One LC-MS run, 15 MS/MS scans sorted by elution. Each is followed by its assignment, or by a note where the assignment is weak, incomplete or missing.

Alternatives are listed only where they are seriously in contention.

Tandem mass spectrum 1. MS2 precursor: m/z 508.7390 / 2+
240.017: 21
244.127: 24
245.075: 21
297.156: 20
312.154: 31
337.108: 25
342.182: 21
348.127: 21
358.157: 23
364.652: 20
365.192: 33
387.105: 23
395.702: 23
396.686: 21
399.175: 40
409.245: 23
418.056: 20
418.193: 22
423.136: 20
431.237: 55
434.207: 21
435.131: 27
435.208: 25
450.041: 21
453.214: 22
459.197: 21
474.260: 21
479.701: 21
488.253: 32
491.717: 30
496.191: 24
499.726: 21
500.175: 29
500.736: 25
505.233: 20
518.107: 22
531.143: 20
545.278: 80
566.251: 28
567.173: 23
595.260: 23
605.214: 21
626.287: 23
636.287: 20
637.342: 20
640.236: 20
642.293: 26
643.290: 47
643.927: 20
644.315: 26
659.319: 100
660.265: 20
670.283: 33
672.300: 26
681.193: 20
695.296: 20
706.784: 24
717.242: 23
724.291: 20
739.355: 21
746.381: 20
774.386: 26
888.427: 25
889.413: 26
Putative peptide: EDLNNHFK
Estimated confidence: probable
Other candidates: none close
Peak annotations: {"y5": 659.319, "y4": 545.278, "y3": 431.237, "y5-NH3": 642.293, "y7-H2O(2+)": 435.208, "b3": 358.157, "b2": 245.075}

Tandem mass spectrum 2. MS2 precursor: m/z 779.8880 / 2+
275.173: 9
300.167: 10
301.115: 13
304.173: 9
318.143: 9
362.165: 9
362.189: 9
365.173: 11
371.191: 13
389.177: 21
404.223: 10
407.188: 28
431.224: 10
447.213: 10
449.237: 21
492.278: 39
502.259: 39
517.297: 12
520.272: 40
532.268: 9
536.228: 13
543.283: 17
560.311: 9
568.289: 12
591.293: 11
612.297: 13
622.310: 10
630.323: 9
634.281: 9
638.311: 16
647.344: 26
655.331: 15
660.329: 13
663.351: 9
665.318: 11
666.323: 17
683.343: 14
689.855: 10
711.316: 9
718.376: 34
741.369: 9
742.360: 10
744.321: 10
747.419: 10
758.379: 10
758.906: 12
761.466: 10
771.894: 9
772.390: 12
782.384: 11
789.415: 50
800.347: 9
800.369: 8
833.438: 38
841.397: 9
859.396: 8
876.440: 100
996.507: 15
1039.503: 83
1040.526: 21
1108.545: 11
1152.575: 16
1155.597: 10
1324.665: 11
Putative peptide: YATALYSAASK[+43.0058]QNK
Estimated confidence: probable
Other candidates: none close
Peak annotations: {"y8": 876.440, "y9": 1039.503, "y7": 789.415, "b5": 520.272, "b5-H2O": 502.259, "a5": 492.278, "y6": 718.376, "b4": 407.188, "y5": 647.344, "TALY internal": 449.237, "b4-H2O": 389.177, "y4-NH3": 543.283, "b11-H2O": 1152.575, "b6": 683.343, "y10-NH3(2+)": 568.289, "y7-NH3": 772.390, "b6-H2O": 665.318, "y12": 1324.665, "y13-NH3(2+)": 689.855, "b8": 841.397, "b3-H2O": 318.143, "y5-NH3": 630.323, "y4": 560.311}

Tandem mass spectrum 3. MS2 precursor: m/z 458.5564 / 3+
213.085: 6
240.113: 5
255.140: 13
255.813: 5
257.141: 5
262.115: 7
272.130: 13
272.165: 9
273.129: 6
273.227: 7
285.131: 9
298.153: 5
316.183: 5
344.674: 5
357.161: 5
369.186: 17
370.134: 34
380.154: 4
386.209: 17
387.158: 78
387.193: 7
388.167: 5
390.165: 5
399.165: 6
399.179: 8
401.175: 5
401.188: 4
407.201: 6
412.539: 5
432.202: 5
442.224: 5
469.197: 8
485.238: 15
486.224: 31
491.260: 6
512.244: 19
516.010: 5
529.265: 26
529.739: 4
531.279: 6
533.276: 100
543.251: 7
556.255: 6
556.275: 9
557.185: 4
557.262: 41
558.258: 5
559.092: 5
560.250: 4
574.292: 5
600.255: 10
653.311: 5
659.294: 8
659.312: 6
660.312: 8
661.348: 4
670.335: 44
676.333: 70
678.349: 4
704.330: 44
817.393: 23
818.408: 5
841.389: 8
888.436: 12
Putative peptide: RN[+0.9840]DVAFHFNPR
Estimated confidence: confident
Other candidates: none close
Peak annotations: {"y4": 533.276, "b3": 387.158, "a6": 676.333, "y5": 670.335, "b6": 704.330, "b5": 557.262, "b3-NH3": 370.134, "b4": 486.224, "a5": 529.265, "y6": 817.393, "y3-NH3": 369.186, "y3": 386.209, "y2-NH3": 255.140, "b2": 272.130, "y7": 888.436, "y2": 272.165, "FH internal": 285.131, "b4-NH3": 469.197, "b7": 841.389, "FN internal": 262.115, "y9-NH3(2+)": 543.251, "y5-NH3": 653.311}

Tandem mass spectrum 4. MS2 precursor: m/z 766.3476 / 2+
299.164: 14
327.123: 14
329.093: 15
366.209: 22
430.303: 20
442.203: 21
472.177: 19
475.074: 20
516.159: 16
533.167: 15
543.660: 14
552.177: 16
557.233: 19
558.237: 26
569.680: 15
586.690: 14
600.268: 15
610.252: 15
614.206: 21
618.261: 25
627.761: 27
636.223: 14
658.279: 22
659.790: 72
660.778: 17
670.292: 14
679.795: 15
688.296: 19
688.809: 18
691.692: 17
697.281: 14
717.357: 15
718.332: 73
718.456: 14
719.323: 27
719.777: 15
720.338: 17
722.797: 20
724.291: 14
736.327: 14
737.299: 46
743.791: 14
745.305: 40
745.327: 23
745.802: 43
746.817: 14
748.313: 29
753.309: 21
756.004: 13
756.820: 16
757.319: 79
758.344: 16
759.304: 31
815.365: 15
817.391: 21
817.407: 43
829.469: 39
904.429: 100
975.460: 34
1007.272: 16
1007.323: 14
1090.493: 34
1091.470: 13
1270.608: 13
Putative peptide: VGGPMDASVEEEGVR
Estimated confidence: probable
Other candidates: none close
Peak annotations: {"y8": 904.429, "y6": 718.332, "y12(2+)": 659.790, "y7": 817.407, "y10": 1090.493, "y9": 975.460, "b5": 442.203, "y13(2+)": 688.296, "b6": 557.233, "b7-H2O": 610.252, "y13-NH3(2+)": 679.795, "b8-H2O": 697.281}

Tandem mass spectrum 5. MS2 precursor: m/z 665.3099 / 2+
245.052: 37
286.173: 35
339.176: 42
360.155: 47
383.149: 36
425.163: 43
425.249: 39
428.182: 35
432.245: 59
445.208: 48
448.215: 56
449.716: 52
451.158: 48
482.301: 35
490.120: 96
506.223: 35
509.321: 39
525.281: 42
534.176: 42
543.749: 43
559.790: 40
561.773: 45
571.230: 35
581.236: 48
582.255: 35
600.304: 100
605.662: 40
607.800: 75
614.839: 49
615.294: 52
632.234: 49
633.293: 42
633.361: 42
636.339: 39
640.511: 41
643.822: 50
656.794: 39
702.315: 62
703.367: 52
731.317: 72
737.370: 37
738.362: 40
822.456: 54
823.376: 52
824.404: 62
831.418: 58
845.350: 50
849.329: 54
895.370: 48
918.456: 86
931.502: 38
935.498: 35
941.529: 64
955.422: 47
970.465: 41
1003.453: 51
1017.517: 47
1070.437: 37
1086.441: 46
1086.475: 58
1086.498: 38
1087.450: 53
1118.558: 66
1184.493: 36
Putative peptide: DKDFSHPQMPK
Estimated confidence: probable
Other candidates: none close
Peak annotations: {"y10(2+)": 607.800, "y7": 824.404, "b8": 955.422, "y9(2+)": 543.749, "precursor-NH3(2+)": 656.794, "y9": 1086.498, "y6": 737.370, "b4": 506.223}

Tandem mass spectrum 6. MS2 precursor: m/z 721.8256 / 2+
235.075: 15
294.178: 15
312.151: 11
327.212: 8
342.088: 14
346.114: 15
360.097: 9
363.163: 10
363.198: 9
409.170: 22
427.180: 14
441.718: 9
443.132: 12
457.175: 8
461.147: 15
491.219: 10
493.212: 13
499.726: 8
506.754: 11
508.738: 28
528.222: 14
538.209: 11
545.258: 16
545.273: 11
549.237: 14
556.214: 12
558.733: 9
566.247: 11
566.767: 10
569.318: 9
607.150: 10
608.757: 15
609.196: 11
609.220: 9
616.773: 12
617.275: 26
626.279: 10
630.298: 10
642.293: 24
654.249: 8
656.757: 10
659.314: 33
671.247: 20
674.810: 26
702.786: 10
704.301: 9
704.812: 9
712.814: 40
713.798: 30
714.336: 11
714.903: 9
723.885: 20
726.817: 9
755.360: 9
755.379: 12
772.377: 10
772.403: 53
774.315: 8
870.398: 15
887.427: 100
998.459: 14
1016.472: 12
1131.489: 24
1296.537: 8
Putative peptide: [-18.0106]-EVTDEDLNNHFK
Estimated confidence: likely
Other candidates: none close
Peak annotations: {"y7": 887.427, "y6": 772.403, "precursor-H2O(2+)": 712.814, "y5": 659.314, "y8(2+)": 508.738, "y5-NH3": 642.293, "y9": 1131.489, "b4-H2O": 409.170, "b6": 671.247, "y2": 294.178, "TDED internal": 461.147, "y7-NH3": 870.398, "b4": 427.180, "y8-H2O": 998.459, "a5": 528.222, "DED-H2O internal": 342.088, "y8": 1016.472, "y10(2+)": 616.773, "b5": 556.214, "y6-NH3": 755.379, "b3": 312.151, "y9(2+)": 566.247, "b5-H2O": 538.209, "y4": 545.273, "DED internal": 360.097, "y8-H2O(2+)": 499.726, "b11": 1296.537}

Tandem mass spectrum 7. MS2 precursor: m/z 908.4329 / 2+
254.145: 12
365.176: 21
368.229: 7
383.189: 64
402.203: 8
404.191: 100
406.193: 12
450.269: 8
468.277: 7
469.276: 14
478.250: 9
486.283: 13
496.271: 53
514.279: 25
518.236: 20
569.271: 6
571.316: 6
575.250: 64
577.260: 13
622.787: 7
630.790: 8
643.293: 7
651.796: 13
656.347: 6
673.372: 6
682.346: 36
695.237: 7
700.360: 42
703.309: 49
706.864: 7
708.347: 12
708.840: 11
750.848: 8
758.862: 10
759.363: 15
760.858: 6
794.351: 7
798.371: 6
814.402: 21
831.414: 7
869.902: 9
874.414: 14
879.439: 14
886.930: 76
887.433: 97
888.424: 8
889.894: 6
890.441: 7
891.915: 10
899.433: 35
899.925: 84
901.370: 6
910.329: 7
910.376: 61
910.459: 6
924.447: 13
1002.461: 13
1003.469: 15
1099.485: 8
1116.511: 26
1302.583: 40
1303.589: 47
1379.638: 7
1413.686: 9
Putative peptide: EGLTIWNQK[+43.0058]QGNPC[+57.0215]K
Estimated confidence: probable
Other candidates: none close
Peak annotations: {"y3": 404.191, "precursor-NH3(2+)": 899.925, "b4-H2O": 383.189, "y5": 575.250, "b5-H2O": 496.271, "y6": 703.309, "y10 iso1": 1303.589, "b6": 700.360, "y10": 1302.583, "b6-H2O": 682.346, "precursor-H2O(2+)": 899.433, "y9": 1116.511, "b5": 514.279, "b7": 814.402, "y4": 518.236, "y12(2+) iso1": 759.363, "y8 iso1": 1003.469, "y7": 874.414, "b8-H2O": 924.447, "a5": 486.283, "y10(2+)": 651.796, "y8": 1002.461, "y11(2+)": 708.347, "y12(2+)": 758.862, "y9-NH3": 1099.485, "y10-NH3(2+)": 643.293}

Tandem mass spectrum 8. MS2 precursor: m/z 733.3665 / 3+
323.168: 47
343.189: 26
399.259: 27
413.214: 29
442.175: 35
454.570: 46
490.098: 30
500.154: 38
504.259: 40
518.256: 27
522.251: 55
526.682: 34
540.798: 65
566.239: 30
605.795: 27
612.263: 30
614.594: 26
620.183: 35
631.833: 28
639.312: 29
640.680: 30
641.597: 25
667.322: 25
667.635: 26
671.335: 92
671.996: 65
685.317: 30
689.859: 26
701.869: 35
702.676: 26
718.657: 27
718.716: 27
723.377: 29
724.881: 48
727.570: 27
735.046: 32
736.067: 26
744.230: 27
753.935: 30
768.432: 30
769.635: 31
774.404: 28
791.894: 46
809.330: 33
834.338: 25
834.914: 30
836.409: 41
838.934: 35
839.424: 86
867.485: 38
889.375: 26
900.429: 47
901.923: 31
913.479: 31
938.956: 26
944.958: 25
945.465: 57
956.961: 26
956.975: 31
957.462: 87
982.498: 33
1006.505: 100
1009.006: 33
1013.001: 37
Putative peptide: SVVLMSHLGRPDGVPMPDKY
Estimated confidence: confident
Other candidates: none close
Peak annotations: {"y18(2+)": 1006.505, "y18(3+)": 671.335, "b10(2+)": 540.798, "b18(2+) iso1": 945.465, "y4": 522.251, "b14(2+)": 724.881, "y16(2+)": 900.429, "b8": 867.485, "b16(2+)": 838.934, "b19(2+)": 1009.006, "y17(2+)": 956.975, "y15(2+)": 834.914, "b4": 399.259, "b18(2+)": 944.958}

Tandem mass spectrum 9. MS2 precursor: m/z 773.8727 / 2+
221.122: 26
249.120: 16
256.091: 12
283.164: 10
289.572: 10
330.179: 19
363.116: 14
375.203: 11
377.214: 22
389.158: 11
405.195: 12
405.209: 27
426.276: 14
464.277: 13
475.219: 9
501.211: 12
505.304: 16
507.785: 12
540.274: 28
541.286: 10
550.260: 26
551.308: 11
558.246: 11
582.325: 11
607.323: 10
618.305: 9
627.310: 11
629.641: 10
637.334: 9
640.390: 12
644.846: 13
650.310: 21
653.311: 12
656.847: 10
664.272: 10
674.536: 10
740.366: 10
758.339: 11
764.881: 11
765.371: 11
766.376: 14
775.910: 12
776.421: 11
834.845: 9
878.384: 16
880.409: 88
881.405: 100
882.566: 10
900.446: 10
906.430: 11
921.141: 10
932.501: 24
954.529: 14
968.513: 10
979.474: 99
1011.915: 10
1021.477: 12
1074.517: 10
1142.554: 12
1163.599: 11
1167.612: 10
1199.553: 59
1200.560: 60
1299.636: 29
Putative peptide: FTVGYVDDTQFVR
Estimated confidence: probable
Other candidates: none close
Peak annotations: {"y8": 979.474, "y7": 880.409, "y10 iso1": 1200.560, "y10": 1199.553, "b4": 405.209, "a2": 221.122, "b5-H2O": 550.260, "a4": 377.214, "b3-H2O": 330.179, "b2": 249.120, "precursor-NH3(2+)": 765.371}

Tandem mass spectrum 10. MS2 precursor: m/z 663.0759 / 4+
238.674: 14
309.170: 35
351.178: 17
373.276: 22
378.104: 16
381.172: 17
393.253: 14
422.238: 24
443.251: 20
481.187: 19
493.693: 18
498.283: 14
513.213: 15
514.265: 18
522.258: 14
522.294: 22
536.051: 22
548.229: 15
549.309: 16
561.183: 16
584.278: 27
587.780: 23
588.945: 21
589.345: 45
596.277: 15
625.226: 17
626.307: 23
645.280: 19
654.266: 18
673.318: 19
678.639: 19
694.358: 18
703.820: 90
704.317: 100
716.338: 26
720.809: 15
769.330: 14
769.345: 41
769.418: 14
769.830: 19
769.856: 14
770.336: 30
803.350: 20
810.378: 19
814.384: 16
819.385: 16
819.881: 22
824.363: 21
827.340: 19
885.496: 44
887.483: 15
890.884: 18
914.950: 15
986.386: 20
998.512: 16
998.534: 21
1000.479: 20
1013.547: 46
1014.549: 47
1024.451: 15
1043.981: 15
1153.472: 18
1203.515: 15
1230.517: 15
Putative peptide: VHAIQC[+57.0215]DVRDPDMVQNT[-18.0106]VSELIK
Estimated confidence: unlikely
Other candidates: none close
Peak annotations: {"b12(2+) iso1": 704.317, "b12(2+)": 703.820, "y9 iso1": 1014.549, "y9": 1013.547, "y5": 589.345, "y8": 885.496, "b13(2+)": 769.345, "y3": 373.276, "b7": 824.363, "y8(2+)": 443.251, "b5": 549.309}

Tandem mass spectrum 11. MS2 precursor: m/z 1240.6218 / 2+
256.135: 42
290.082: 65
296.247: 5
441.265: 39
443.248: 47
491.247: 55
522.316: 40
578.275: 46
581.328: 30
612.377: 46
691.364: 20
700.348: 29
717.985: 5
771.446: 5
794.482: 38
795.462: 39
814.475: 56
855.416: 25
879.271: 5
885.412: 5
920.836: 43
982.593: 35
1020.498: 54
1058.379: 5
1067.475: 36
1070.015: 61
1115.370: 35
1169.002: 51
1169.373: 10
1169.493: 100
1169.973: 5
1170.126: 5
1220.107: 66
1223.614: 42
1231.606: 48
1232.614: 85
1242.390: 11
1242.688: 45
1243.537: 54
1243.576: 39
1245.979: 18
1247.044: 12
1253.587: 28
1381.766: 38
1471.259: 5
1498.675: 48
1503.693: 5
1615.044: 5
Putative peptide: IIDVVK[+43.0058]TGIEQGSDAGYLSESQK
Estimated confidence: possible
Other candidates: none close
Peak annotations: {"y20(2+)": 1070.015, "y4": 491.247, "y19(2+)": 1020.498, "precursor-H2O(2+)": 1231.606, "y14": 1498.675, "y5": 578.275, "b4": 441.265, "b7-NH3": 795.462, "b7-H2O": 794.482, "b9": 982.593, "y6": 691.364, "y17(2+)": 885.412}

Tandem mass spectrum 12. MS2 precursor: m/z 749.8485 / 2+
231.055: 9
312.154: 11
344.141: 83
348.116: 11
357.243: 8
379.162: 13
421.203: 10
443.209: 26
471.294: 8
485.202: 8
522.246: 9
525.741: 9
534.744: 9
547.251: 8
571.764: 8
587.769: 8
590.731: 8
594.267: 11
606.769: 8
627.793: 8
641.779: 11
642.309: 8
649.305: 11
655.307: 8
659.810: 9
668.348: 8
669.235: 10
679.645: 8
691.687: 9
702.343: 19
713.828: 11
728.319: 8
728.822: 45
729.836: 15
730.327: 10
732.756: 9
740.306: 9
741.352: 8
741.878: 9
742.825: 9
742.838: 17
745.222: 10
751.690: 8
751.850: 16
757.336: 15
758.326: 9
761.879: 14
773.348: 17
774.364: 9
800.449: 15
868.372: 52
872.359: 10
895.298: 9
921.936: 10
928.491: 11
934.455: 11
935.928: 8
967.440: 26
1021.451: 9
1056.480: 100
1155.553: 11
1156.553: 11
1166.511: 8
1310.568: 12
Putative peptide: DDIVPWHTSMQVA
Estimated confidence: possible
Other candidates: none close
Peak annotations: {"y9": 1056.480, "b3": 344.141, "b4": 443.209, "y7": 773.348, "b11": 1310.568, "y10 iso1": 1156.553, "y10": 1155.553, "b5-H2O": 522.246, "PWHTSM internal": 740.306}

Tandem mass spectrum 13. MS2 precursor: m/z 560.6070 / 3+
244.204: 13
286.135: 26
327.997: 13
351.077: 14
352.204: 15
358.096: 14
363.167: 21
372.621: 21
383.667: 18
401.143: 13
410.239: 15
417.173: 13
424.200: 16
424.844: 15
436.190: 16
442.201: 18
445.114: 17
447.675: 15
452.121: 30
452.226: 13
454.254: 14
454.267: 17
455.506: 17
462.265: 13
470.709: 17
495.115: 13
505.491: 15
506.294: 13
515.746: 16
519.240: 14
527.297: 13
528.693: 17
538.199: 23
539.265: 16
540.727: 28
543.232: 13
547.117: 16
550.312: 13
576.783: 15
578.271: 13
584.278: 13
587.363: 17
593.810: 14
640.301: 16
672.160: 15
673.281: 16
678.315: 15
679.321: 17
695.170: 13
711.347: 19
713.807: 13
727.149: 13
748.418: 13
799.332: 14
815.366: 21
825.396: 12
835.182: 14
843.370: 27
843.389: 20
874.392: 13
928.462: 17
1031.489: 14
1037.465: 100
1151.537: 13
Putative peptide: IMGLDLPDGGHLTHGF
Estimated confidence: likely
Other candidates: none close
Peak annotations: {"y10": 1037.465, "y6": 711.347, "y9(2+)": 470.709, "y10(2+)": 519.240, "y8": 825.396}

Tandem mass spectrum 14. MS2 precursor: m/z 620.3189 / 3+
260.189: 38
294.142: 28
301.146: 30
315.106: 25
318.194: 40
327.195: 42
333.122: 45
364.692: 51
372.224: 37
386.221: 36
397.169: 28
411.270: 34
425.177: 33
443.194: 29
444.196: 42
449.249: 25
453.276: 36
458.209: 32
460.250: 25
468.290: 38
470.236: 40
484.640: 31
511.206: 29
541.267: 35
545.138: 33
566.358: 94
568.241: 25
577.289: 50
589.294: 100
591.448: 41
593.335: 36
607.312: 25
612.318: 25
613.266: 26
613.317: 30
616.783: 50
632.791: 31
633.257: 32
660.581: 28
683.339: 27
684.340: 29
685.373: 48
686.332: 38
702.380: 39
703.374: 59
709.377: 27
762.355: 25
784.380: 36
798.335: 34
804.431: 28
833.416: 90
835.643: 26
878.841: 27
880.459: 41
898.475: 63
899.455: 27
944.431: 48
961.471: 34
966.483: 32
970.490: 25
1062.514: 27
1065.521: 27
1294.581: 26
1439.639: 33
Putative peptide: AGKPVIC[+57.0215]ATQMLES[-18.0106]MIK
Estimated confidence: likely
Other candidates: AGKPVIC[+57.0215]ATQMLE[-18.0106]SMIK (unlikely)
Peak annotations for the leading candidate: {"y5": 589.294, "b6": 566.358, "y7": 833.416, "b9": 898.475, "b9-H2O": 880.459, "PVIC[+57.0215] internal": 470.236, "y6": 702.380, "y2": 260.189, "b5": 453.276, "y8": 961.471, "ATQ internal": 301.146, "y9": 1062.514, "y4": 460.250}

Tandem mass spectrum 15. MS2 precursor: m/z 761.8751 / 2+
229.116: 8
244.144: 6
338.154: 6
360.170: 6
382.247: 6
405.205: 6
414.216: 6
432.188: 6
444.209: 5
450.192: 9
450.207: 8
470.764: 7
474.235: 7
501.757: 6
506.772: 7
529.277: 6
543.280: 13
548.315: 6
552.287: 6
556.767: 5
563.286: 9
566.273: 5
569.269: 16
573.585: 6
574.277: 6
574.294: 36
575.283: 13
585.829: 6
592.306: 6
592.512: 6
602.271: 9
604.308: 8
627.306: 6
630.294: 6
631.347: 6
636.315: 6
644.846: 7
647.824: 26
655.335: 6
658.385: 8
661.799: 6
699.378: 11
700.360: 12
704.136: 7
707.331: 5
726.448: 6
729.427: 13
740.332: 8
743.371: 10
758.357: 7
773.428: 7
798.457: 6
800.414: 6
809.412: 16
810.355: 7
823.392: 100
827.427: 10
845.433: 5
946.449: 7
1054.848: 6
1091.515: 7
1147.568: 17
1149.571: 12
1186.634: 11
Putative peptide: LDFPNLPYLMDGK
Estimated confidence: likely
Other candidates: none close
Peak annotations: {"y7": 823.392, "y10(2+)": 574.294, "y11(2+)": 647.824, "y10": 1147.568, "b5-H2O": 569.269, "b6": 700.360, "y5": 563.286, "y4": 450.207, "b2": 229.116, "y4-H2O": 432.188}

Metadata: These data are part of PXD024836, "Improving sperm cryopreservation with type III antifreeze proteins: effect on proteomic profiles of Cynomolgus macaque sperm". Sample details: organism: Macaca fascicularis; material: sperm. Proteins were subjected to digestion with trypsin. The peptides were measured on timsTOF Pro.